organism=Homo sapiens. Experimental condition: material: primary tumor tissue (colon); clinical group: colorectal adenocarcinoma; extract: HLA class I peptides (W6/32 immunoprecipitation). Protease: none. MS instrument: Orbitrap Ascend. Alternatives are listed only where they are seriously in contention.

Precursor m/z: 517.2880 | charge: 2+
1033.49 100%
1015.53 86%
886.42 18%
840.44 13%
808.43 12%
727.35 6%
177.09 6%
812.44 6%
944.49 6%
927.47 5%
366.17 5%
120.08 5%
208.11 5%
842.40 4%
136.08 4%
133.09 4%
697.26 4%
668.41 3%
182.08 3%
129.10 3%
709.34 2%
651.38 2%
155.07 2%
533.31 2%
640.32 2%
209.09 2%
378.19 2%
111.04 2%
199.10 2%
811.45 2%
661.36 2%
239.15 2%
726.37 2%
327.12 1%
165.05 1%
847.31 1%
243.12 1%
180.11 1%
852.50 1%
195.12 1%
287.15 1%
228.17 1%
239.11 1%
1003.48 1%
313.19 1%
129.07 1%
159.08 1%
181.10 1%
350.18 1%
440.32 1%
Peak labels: {"136.08": "Imm-Y", "182.08": "y1+", "228.17": "b2+", "366.17": "y3+", "440.32": "b4+", "651.38": "b6-NH3+", "668.41": "b6+", "852.50": "b8+"}
Proposed peptide: VKVINNPSY
How sure: 90%
Modified residues: none | Elemental formula: C47H76N12O14 | Theoretical neutral mass: 1032.5604 Da | Precursor error: +1.0 ppm | Bonds covered: 4 of 8 | Observed mass: 1032.561 Da